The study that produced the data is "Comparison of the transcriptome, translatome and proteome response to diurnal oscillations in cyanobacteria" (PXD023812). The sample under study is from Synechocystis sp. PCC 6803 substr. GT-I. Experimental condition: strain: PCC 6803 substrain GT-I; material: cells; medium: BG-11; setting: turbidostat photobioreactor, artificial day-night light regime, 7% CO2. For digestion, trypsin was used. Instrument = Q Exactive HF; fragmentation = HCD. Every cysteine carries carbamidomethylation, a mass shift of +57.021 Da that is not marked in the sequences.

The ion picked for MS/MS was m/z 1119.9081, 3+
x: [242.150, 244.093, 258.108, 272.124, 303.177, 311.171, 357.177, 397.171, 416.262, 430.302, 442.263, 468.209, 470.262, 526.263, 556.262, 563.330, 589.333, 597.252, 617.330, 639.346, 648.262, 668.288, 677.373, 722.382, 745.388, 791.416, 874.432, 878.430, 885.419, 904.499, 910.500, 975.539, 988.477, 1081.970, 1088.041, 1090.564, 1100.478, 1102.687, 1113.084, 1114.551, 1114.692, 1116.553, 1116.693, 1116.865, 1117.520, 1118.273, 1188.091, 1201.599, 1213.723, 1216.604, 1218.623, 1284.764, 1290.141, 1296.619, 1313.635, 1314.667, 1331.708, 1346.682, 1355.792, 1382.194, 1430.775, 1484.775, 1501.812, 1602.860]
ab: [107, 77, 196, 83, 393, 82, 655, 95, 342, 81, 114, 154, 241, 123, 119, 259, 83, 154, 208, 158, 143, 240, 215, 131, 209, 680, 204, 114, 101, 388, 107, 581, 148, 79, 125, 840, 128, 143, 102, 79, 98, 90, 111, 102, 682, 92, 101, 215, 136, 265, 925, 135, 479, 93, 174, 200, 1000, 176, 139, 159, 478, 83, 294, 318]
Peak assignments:
242.150 internal-QI
244.093 internal-EN
258.108 internal-EQ
303.177 y2
311.171 internal-PVGG
357.177 b3
416.262 y3
442.263 a4
470.262 b4
526.263 internal-PVGGTN
563.330 y4
589.333 a5
617.330 b5
677.373 y5
745.388 b6
791.416 y6
874.432 b7
904.499 y7
975.539 y8
988.477 b8
1090.564 y9
1117.520 b9
1201.599 y10-17
1218.623 y10
1296.619 b11-17
1313.635 b11
1331.708 y11
1430.775 y12
1484.775 y13-17
1501.812 y13
1602.860 y14
Potential peptides: {"VEQIFQENEPVGGTNLTAVLQDALNNFLQR": "almost certain, 99%"}
Elemental formula: C147H233N41O49 | Calculated mass: 3356.7001 Da | Error: +0.7 ppm | Explained intensity: 69% | Measured neutral mass: 3356.702 Da | Residues whose order the peaks leave open: V1-Q3, P10-V11, G12-L16, Q29-R30